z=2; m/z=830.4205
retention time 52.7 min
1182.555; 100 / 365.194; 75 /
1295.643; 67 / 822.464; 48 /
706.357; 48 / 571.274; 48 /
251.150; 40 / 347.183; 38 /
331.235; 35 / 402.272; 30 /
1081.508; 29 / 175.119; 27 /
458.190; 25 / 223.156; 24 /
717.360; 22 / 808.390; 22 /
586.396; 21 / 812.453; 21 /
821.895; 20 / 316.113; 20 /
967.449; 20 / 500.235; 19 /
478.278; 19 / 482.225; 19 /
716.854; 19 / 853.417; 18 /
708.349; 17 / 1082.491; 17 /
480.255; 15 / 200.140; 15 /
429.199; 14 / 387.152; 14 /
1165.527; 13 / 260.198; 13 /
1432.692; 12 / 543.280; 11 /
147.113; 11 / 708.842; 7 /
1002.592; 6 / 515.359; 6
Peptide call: NLHLTNNFPEFTGR
Confidence: 99%
Alternative assignments: -
Molecular formula: C74H110N22O22; Calculated monoisotopic mass: 1658.8165 Da; Error: +6.0 ppm; Explained intensity: 59%; Cleavages seen: 8 of 13; Protein's organism: Brucella abortus; Measured neutral mass: 1658.826 Da; Order not fixed by the main ion series: N1-L2, P9-E10, F11-G13
Labelled peaks: 175.119 y_1+ | 200.140 a_2+ | 223.156 LH-CO internal | 251.150 LH internal | 347.183 b_3-H2O+ | 365.194 b_3+ | 478.278 b_4+ | 480.255 y_4+ | 706.357 y_6+ | 708.349 y_12-NH3++ | 716.854 y_12++ | 717.360 y_12++ isotope | 821.895 parent-NH3++ | 853.417 y_7+ | 1081.508 y_9+ | 1165.527 y_10-NH3+ | 1182.555 y_10+ | 1295.643 y_11+ | 1432.692 y_12+

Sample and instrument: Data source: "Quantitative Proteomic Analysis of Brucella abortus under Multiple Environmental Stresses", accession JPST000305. The biological material was derived from Brucella abortus. Digestion protease: trypsin. What were the spectra measured on? Q Exactive.